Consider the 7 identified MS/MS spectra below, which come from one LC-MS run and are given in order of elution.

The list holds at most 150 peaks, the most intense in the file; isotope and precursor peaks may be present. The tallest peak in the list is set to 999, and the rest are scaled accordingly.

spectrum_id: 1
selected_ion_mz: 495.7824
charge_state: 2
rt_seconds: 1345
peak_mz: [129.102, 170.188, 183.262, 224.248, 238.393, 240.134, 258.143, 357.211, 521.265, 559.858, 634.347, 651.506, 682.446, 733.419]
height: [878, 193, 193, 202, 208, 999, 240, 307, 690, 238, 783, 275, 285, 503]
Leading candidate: KEVLNM(ox)LK
Assignment confidence: 0.85
Peaks accounted for: 521.265 y4, 634.347 y5, 733.419 y6, 258.143 b2, 357.211 b3, 129.102 y1-H2O, 240.134 b2-H2O

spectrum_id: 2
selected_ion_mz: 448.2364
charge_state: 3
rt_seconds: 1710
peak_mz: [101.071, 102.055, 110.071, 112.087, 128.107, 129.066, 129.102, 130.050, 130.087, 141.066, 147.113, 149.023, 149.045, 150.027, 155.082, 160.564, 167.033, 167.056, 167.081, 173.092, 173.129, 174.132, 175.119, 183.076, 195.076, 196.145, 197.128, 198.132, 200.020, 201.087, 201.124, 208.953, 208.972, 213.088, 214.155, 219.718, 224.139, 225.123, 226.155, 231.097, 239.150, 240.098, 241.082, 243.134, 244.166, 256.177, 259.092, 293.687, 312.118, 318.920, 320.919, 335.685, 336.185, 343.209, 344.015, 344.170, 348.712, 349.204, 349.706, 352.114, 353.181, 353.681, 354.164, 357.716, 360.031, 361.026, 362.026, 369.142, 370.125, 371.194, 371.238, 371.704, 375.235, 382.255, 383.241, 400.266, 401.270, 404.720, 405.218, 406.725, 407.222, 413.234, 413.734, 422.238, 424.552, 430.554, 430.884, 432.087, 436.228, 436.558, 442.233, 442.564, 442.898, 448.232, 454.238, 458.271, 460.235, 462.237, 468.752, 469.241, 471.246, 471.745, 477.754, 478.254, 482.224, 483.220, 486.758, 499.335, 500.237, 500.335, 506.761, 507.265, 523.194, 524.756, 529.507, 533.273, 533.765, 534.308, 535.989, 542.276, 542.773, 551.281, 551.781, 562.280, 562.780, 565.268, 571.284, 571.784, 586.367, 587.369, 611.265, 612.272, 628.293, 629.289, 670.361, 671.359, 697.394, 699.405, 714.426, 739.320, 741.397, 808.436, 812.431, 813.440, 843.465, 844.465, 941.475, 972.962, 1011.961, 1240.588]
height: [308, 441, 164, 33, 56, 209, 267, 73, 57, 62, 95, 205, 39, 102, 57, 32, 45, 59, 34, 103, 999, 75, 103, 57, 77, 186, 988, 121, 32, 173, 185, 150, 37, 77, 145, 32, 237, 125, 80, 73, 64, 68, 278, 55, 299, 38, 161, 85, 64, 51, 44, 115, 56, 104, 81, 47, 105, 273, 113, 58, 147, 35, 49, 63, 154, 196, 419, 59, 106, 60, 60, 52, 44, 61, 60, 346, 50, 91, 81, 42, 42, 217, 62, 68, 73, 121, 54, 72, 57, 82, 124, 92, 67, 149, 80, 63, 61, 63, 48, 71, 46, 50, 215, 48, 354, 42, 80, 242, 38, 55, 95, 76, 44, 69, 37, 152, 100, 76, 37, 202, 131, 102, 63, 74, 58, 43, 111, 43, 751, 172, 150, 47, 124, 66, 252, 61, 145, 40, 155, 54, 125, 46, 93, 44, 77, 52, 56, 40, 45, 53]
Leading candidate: QLEEEQSVRPK
Assignment confidence: 0.99
Peaks accounted for: 147.113 y1, 244.166 y2, 400.266 y3, 499.335 y4, 586.367 y5, 293.687 y5^2, 714.426 y6, 357.716 y6^2, 843.465 y7, 422.238 y7^2, 486.758 y8^2, 551.281 y9^2, 371.194 b3, 500.237 b4, 129.102 y1-H2O, 130.087 y1-NH3, 226.155 y2-H2O, 382.255 y3-H2O, 383.241 y3-NH3, 697.394 y6-NH3, 348.712 y6-H2O^2, 349.204 y6-NH3^2, 413.234 y7-H2O^2, 477.754 y8-H2O^2, 542.276 y9-H2O^2, 224.139 b2-H2O, 225.123 b2-NH3, 353.181 b3-H2O, 354.164 b3-NH3, 482.224 b4-H2O, 611.265 b5-H2O, 739.320 b6-H2O, 101.071 a1, 214.155 a2, 442.233 prec-H2O^3, 343.209 int SVR, 102.055 E immonium, 112.087 R-NH3 immonium, 349.706 y6-NH3^2 isotope, 401.270 y3 isotope, 413.734 y7-H2O^2 isotope, 442.564 prec-H2O^3 isotope, 442.898 prec-H2O^3 2nd isotope, 478.254 y8-H2O^2 isotope, 500.335 y4 isotope, 542.773 y9-H2O^2 isotope, 551.781 y9^2 isotope, 587.369 y5 isotope, 612.272 b5-H2O isotope, 844.465 y7 isotope

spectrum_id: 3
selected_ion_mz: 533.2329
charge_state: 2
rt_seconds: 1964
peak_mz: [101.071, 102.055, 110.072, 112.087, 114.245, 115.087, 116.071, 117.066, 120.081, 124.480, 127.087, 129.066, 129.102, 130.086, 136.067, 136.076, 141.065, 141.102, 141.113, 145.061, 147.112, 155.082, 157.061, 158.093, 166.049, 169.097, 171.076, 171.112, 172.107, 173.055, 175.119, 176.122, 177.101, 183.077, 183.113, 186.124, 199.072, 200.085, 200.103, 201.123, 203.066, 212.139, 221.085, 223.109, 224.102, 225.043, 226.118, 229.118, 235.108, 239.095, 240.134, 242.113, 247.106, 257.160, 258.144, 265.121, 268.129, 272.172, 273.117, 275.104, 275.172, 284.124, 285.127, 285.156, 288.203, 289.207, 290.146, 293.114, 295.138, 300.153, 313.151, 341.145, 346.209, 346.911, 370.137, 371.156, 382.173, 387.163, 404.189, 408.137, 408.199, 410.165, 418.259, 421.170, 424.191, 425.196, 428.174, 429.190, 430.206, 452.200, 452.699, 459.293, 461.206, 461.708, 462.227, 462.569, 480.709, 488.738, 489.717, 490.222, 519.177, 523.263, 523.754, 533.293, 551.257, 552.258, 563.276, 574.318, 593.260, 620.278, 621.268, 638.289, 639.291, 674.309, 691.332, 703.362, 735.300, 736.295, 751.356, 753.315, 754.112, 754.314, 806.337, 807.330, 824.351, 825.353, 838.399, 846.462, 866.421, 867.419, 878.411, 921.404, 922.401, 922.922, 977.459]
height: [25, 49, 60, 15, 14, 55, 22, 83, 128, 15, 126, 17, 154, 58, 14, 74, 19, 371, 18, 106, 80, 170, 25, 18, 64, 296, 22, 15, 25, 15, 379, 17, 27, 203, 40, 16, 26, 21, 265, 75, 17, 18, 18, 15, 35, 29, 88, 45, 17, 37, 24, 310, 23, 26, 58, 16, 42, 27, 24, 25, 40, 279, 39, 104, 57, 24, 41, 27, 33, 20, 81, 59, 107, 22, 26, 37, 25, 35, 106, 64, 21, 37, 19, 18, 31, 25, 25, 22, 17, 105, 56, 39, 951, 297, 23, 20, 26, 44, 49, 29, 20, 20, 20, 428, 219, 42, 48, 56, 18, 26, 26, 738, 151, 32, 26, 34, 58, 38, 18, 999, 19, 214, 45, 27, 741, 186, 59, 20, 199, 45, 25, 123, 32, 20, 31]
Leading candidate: SGPADSFNDR
Assignment confidence: 0.99
Peaks accounted for: 175.119 y1, 290.146 y2, 404.189 y3, 551.257 y4, 638.289 y5, 753.315 y6, 824.351 y7, 921.404 y8, 461.206 y8^2, 489.717 y9^2, 145.061 b2, 242.113 b3, 313.151 b4, 428.174 b5, 158.093 y1-NH3, 273.117 y2-NH3, 387.163 y3-NH3, 620.278 y5-H2O, 621.268 y5-NH3, 735.300 y6-H2O, 806.337 y7-H2O, 807.330 y7-NH3, 452.200 y8-H2O^2, 480.709 y9-H2O^2, 224.102 b3-H2O, 295.138 b4-H2O, 410.165 b5-H2O, 117.066 a2, 285.156 a4, 127.087 int GP-CO, 141.102 int PA-CO, 155.082 int GP, 169.097 int PA, 203.066 int DS, 226.118 int GPA, 235.108 int SF, 284.124 int PAD, 341.145 int GPAD, 371.156 int PADS, 421.170 int ADSF, 112.087 R-NH3 immonium, 120.081 F immonium, 176.122 y1 isotope, 285.127 int PAD isotope, 452.699 y8-H2O^2 isotope, 461.708 y8^2 isotope, 490.222 y9^2 isotope, 552.258 y4 isotope, 639.291 y5 isotope, 754.314 y6 isotope, 825.353 y7 isotope, 922.401 y8 isotope
Likely interfering peptide: EVFQTASER, 2+, precursor 533.76. Ions: 229.118 b2, 462.227 y4, 563.276 y5, 691.332 y6, 838.399 y7

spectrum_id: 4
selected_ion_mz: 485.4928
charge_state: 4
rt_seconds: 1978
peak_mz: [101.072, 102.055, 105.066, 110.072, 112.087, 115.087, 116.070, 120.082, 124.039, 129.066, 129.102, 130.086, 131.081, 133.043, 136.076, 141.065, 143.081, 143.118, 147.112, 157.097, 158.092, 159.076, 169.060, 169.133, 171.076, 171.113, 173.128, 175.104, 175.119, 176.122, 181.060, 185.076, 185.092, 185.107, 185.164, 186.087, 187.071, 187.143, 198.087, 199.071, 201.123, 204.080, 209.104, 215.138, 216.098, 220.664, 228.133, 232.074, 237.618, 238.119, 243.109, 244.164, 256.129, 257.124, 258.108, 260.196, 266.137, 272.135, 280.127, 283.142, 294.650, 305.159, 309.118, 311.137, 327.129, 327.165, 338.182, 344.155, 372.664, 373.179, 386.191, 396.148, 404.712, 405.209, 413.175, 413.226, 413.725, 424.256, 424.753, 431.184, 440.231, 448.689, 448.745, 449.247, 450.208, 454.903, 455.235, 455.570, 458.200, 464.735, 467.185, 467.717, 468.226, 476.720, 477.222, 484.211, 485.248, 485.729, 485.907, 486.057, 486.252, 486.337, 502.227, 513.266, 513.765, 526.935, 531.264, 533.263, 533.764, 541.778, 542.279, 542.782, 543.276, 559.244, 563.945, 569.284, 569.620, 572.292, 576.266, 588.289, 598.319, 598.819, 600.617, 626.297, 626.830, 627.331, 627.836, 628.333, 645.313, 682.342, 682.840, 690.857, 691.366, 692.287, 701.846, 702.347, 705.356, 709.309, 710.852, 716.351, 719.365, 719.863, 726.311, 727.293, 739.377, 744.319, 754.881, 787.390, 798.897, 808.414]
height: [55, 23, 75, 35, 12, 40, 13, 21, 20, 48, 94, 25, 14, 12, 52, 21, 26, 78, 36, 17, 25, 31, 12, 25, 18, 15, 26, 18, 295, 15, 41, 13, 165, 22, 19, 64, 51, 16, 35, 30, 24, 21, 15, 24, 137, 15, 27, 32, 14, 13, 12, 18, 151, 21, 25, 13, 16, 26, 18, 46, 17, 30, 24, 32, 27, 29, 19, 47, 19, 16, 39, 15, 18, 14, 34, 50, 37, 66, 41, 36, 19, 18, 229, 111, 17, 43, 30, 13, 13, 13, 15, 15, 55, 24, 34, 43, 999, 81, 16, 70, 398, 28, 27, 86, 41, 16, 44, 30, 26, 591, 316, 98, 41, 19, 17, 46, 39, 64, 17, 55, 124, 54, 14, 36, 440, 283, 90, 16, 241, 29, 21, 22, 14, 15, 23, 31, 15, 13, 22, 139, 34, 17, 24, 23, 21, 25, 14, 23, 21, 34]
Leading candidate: SQQSAGQGLGEAPRPHYR
Assignment confidence: 0.99
Peaks accounted for: 175.119 y1, 338.182 y2, 572.292 y4, 413.226 y6^2, 448.745 y7^2, 513.266 y8^2, 541.778 y9^2, 598.319 y10^2, 626.830 y11^2, 690.857 y12^2, 719.365 y13^2, 754.881 y14^2, 216.098 b2, 344.155 b3, 431.184 b4, 502.227 b5, 559.244 b6, 744.319 b8, 158.092 y1-NH3, 808.414 y6-NH3, 404.712 y6-NH3^2, 440.231 y7-NH3^2, 533.263 y9-NH3^2, 682.342 y12-NH3^2, 710.852 y13-NH3^2, 198.087 b2-H2O, 199.071 b2-NH3, 327.129 b3-NH3, 413.175 b4-H2O, 726.311 b8-H2O, 727.293 b8-NH3, 129.066 int AG, 131.081 int SA-CO, 141.065 int SA-H2O, 143.118 int GL-CO, 159.076 int SA, 169.060 int GE-H2O, 171.113 int GL, 186.087 int GQ, 187.071 int GE, 228.133 int GLG, 243.109 int GQG, 257.124 int QQ, 258.108 int GEA, 101.072 Q immonium, 102.055 E immonium, 110.072 H immonium, 112.087 R-NH3 immonium, 136.076 Y immonium, 176.122 y1 isotope, 405.209 y6-NH3^2 isotope, 413.725 y6^2 isotope, 449.247 y7^2 isotope, 513.765 y8^2 isotope, 533.764 y9-NH3^2 isotope, 542.279 y9^2 isotope, 542.782 y9^2 2nd isotope, 598.819 y10^2 isotope, 627.331 y11^2 isotope, 627.836 y11^2 2nd isotope, 628.333 y11^2 3rd isotope, 682.840 y12-NH3^2 isotope, 719.863 y13^2 isotope

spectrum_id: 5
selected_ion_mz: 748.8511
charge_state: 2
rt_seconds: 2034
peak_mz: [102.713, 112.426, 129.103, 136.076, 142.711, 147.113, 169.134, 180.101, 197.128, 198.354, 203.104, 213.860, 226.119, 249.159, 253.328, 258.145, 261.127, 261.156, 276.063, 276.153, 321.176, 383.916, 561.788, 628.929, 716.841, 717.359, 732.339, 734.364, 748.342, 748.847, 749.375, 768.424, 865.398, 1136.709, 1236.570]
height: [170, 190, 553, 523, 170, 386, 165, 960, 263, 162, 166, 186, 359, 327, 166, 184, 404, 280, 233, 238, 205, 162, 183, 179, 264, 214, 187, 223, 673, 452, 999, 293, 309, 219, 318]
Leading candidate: LM(ox)EEIMSEKENK
Assignment confidence: 0.90
Peaks accounted for: 147.113 y1, 261.156 y2, 734.364 y6, 865.398 y7, 261.127 b2, 1236.570 b10, 129.103 y1-H2O, 197.128 b2-CH4SO

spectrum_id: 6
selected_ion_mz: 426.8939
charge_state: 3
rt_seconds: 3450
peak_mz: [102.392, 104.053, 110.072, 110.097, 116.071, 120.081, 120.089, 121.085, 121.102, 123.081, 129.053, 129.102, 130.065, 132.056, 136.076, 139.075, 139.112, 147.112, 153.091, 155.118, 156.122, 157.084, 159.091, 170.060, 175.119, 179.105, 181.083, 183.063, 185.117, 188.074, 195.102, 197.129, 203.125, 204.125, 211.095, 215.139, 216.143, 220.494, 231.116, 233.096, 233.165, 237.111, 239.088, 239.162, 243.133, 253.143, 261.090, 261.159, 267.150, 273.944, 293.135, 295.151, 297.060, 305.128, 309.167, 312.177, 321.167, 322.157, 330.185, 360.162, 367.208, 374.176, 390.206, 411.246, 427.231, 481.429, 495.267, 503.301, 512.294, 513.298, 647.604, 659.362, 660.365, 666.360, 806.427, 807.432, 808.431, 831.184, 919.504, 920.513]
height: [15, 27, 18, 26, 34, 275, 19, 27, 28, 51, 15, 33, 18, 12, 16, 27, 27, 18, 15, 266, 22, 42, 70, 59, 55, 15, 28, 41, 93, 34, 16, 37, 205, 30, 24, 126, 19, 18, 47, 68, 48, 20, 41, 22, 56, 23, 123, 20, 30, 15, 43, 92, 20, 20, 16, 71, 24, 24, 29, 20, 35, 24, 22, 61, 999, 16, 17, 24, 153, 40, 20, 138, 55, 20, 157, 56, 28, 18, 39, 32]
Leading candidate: VMELFFTVHR
Assignment confidence: 0.99
Peaks accounted for: 175.119 y1, 312.177 y2, 411.246 y3, 512.294 y4, 659.362 y5, 330.185 y5^2, 806.427 y6, 231.116 b2, 360.162 b3, 295.151 y2-NH3, 495.267 y4-NH3, 215.139 int EL-CO, 233.096 int ME-CO, 233.165 int LF-CO, 243.133 int EL, 261.090 int ME, 261.159 int LF, 374.176 int MEL, 104.053 M immonium, 110.072 H immonium, 120.081 F immonium, 121.085 F immonium isotope, 216.143 int EL-CO isotope, 513.298 y4 isotope, 660.365 y5 isotope, 807.432 y6 isotope, 808.431 y6 2nd isotope

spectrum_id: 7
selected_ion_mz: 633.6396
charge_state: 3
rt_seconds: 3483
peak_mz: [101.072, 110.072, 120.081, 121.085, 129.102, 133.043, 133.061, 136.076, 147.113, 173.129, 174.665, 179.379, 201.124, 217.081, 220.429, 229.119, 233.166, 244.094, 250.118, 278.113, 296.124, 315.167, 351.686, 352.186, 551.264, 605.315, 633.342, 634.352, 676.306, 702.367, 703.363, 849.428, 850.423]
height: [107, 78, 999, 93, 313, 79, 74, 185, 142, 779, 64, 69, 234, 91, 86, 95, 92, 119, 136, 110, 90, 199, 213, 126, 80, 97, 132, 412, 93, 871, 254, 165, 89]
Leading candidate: SINYSELDQFPSELEK
Assignment confidence: 0.90
Peaks accounted for: 147.113 y1, 605.315 y5, 702.367 y6, 351.686 y6^2, 849.428 y7, 201.124 b2, 315.167 b3, 129.102 y1-H2O, 173.129 a2, 217.081 int SE, 229.119 int LD, 244.094 int DQ, 250.118 int NY-CO, 278.113 int NY, 101.072 Q immonium, 120.081 F immonium, 136.076 Y immonium, 121.085 F immonium isotope, 352.186 y6^2 isotope

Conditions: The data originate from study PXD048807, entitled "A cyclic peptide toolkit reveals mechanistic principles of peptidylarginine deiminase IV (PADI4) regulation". Organism: Mus musculus. Experimental condition: strain: E14 mouse embryonic stem cells; material: cell lysate; genotype: stable expression of human PADI4; extract: cyclic peptide pull-down. The proteins had been digested by trypsin. Instrument: Q Exactive; fragmentation: HCD.